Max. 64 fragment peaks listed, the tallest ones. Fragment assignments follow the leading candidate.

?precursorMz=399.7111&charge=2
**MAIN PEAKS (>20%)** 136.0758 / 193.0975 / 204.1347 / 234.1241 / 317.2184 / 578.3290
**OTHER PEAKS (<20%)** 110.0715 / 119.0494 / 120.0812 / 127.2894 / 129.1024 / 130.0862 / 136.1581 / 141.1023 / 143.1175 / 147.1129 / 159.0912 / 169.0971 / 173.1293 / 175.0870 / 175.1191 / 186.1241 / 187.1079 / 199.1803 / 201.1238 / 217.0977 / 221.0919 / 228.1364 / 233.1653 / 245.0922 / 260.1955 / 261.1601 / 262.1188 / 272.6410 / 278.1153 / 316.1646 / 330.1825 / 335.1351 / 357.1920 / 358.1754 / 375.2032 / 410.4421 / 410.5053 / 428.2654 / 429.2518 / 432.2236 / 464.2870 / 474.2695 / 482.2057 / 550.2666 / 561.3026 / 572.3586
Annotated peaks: a(2) (193.0975), immonium Y (136.0758), y(2) (204.1347), y(5) (578.3290), y(3) (317.2184), NF-CO internal (234.1241), NF internal (262.1188), y(1)-H2O (129.1024), y(5)-NH3 (561.3026), NFL internal (375.2032), y(1) (147.1129), y(4) (464.2870), immonium F (120.0812), y(2)-H2O (186.1241), b(2) (221.0919), y(1)-NH3 (130.0862), b(3) (335.1351), FL-CO internal (233.1653), FL internal (261.1601), NFLG internal (432.2236), y(2)-NH3 (187.1079), YN internal (278.1153), b(4) (482.2057)
Possible peptides:
- GYNFLGK, 98%
Chemical formula: C38H55N9O10 | Monoisotopic mass: 797.4072 Da | Precursor mass error: +0.6 ppm | Bond coverage: 5 of 6 | Protein: NADP-dependent oxidoreductase domain-containing protein (DPMN_187478, A0A9D4DNE7) | Protein positions: 6-12 | Observed mass: 797.408 Da | Cleavage: one end was not made by the enzyme

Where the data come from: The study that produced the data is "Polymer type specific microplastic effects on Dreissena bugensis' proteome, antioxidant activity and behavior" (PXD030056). The sample derives from Dreissena rostriformis bugensis. Proteolysis was carried out with trypsin. MS/MS acquired on Q Exactive HF-X.